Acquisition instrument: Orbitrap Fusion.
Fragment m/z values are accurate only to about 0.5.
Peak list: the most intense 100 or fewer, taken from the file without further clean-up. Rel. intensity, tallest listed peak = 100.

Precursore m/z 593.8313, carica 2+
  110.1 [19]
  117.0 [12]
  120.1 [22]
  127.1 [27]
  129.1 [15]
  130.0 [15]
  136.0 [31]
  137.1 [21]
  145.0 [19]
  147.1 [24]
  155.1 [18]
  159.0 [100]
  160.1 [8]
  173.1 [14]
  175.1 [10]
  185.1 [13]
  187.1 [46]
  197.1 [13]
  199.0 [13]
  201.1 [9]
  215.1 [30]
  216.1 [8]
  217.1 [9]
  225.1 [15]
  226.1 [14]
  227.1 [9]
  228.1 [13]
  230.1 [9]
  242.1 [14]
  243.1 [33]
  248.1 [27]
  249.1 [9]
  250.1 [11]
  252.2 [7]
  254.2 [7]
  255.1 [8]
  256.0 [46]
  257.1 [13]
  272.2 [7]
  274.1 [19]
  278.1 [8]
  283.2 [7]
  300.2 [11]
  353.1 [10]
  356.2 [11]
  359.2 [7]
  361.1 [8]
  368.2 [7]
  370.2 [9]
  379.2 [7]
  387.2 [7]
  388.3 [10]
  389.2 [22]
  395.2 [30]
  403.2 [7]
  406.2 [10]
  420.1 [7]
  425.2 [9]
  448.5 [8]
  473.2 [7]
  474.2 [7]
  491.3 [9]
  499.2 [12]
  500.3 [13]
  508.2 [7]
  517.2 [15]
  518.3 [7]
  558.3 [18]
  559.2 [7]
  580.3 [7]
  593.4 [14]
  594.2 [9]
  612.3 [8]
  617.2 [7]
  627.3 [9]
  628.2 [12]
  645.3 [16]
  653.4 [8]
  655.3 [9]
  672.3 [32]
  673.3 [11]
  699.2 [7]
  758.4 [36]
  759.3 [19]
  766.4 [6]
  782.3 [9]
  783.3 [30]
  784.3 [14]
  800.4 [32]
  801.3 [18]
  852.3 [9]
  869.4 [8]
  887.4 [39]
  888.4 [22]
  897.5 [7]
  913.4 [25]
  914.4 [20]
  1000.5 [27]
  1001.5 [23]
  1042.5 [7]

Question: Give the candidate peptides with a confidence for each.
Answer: SVIELQQYAK[+8.0142] (0.99)

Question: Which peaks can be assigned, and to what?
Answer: 136.0 is imm Y, 155.1 is y1, 159.0 is a2, 187.1 is b2, 226.1 is y2, 272.2 is a3, 300.2 is b3, 389.2 is y3, 499.2 is y4-18, 517.2 is y4, 518.3 is y4 M+1, 628.2 is y5-17, 645.3 is y5, 758.4 is y6, 759.3 is y6 M+1, 869.4 is y7-18, 887.4 is y7, 888.4 is y7 M+1, 1000.5 is y8

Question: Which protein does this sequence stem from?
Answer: Microprocessor complex subunit DGCR8 (DGCR8, Q8WYQ5), residues 714 to 723.

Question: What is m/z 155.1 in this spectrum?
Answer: At m/z 155.1: y1, corresponding to the last residue (K), charge 1+.